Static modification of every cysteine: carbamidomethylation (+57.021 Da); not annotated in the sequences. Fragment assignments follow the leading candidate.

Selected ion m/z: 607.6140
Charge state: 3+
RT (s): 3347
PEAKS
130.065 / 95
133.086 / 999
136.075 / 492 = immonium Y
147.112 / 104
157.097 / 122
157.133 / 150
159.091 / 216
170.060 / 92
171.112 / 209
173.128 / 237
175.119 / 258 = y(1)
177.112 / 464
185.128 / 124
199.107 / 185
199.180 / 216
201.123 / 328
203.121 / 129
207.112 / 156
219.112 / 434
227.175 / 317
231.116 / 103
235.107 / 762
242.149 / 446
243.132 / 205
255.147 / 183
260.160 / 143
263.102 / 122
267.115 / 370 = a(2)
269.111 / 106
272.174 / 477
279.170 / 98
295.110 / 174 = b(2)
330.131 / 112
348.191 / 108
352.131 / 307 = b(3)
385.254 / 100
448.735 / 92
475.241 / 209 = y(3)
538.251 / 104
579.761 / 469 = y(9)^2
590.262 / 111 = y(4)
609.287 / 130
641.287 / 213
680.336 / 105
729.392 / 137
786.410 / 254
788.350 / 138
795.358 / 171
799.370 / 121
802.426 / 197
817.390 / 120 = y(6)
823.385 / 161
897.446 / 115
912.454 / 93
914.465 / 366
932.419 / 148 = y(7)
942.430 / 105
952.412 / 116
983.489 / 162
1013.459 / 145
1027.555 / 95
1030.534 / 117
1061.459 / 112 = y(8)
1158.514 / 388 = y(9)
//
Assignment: YMGLPTPEDNLDHYR (99%)
Mods: none | Monoisotopic mass: 1819.8199 Da | Matched intensity: 23% | Bond coverage: 9 of 14 | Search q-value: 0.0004 | Taxon: Homo sapiens | Observed mass: 1819.820 Da

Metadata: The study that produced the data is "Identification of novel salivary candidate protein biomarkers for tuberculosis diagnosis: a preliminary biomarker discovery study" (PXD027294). Sample origin: Homo sapiens. The sample: material: saliva. Cleaved with trypsin. Fragmentation by HCD; spectra measured on Q Exactive.